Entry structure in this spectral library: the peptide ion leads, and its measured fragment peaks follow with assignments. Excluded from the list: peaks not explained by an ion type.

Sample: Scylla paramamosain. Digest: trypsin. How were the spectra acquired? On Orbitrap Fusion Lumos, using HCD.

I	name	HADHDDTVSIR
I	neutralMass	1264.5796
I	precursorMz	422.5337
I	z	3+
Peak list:
805.403[13] <y7>
787.394[4] <y7-H2O>
691.242[3] <b6>
690.377[14] <y6>
672.367[4] <y6-H2O>
575.351[22] <y5>
474.303[22] <y4>
461.188[8] <b4>
439.157[5] <ADHD internal>
433.193[5] <a4>
387.644[7] <b7-H2O²⁺>
375.235[35] <y3>
368.120[7] <DHD internal>
358.208[9] <y3-NH3>
346.125[27] <b6²⁺>
337.120[4] <b6-H2O²⁺>
324.130[26] <b3>
306.120[18] <b3-H2O>
296.135[5] <a3>
288.612[23] <b5²⁺>
288.203[6] <y2>
271.176[7] <y2-NH3>
253.093[11] <DH internal>
231.098[32] <b4²⁺>
225.098[6] <DH-CO internal>
209.103[13] <b2>
201.123[10] <TV internal>
181.108[7] <a2>
175.119[36] <y1>
173.128[26] <TV-CO internal>
158.092[10] <y1-NH3>
110.071[100] <immonium H>
Reliability: 0.99

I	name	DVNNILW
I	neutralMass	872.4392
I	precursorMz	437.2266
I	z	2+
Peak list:
556.272[16] <b5>
443.188[42] <b4>
426.162[20] <b4-NH3>
342.177[23] <NNI internal>
329.145[40] <b3>
311.135[12] <b3-H2O>
215.102[37] <b2>
205.097[58] <y1>
187.107[100] <a2>
159.092[37] <immonium W>
Reliability: 0.98

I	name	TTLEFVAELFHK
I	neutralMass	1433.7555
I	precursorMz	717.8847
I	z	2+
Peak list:
1119.585[9] <y9>
990.540[15] <y8>
843.472[12] <y7>
744.403[20] <y6>
544.323[11] <y4>
431.240[18] <y3>
314.171[10] <AEL internal>
298.176[22] <b3-H2O>
285.135[18] <FH internal>
284.172[41] <y2>
266.161[19] <y2-H2O>
243.134[24] <LE internal>
215.139[23] <TL internal>
203.102[18] <b2>
197.128[10] <TL-H2O internal>
187.144[16] <TL-CO internal>
185.092[32] <b2-H2O>
175.108[20] <a2>
171.113[23] <VA internal>
143.118[18] <VA-CO internal>
130.086[22] <y1-NH3>
129.102[18] <y1-H2O>
120.081[60] <immonium F>
110.071[100] <immonium H>
Reliability: 0.99

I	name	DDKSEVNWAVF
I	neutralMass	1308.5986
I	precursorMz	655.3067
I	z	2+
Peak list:
974.418[8] <b8>
957.392[6] <b8-NH3>
788.341[34] <b7>
771.314[20] <b7-NH3>
674.298[19] <b6>
575.230[15] <b5>
557.220[6] <b5-H2O>
446.187[6] <b4>
430.193[7] <SEVN internal>
428.176[9] <b4-H2O>
372.167[7] <NWA internal>
341.145[9] <b3-H2O>
301.130[11] <NW internal>
273.134[6] <NW-CO internal>
265.155[16] <y2>
258.124[6] <WA internal>
217.082[6] <SE internal>
171.113[6] <AV internal>
166.086[37] <y1>
159.092[100] <immonium W>
143.118[12] <AV-CO internal>
120.081[55] <immonium F>
Reliability: 0.99